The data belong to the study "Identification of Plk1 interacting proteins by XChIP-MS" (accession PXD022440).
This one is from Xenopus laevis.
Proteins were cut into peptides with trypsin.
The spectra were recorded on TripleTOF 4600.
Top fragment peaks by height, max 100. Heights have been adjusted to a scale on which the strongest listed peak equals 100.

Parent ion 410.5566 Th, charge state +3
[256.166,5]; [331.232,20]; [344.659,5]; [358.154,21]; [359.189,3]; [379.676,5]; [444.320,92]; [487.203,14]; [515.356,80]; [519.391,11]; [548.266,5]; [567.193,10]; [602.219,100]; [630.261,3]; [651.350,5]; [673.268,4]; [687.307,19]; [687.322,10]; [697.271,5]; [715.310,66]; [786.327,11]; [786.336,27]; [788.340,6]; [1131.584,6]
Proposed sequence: GHYEDIALALK 0.99
Modified residues: none; Theoretical neutral mass: 1228.6452 Da; Mass error: +2.3 ppm; Explained intensity: 84%; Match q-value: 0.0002
Fragment annotation: b5 602.219, y4 444.320, y5 515.356, b6 715.310, b7 786.336, b3 358.154, y3 331.232, a6 687.307, b4 487.203, internal ALA 256.166